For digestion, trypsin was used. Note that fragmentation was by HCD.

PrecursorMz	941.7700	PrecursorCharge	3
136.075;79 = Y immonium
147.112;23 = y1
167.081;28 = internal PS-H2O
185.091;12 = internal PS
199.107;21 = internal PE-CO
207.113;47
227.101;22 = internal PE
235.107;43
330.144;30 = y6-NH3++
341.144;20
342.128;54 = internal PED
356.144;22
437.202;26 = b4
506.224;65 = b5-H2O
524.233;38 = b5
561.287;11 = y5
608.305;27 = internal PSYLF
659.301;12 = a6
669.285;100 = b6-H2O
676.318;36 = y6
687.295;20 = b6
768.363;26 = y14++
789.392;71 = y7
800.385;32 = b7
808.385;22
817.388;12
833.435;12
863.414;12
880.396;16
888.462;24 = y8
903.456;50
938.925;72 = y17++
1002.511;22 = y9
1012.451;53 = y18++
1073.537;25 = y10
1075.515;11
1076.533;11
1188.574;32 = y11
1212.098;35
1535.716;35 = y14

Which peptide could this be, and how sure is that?
[Gln->pyro-Glu]-QDLPSYLFPEDPSYDANVIDDEAVK
Probability: 98%

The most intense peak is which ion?
Ion: b6-H2O. m/z: 669.285. Corresponds to the first 6 residues (QDLPSY), charge 1+ after loss of water.

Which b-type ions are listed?
b4, b5, b6 and b7.

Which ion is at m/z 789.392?
That's y7 at m/z 789.392, in other words the last 7 residues (IDDEAVK), charge 1+.

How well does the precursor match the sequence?
The error is +2.5 ppm, given a calculated m/z of 941.7676.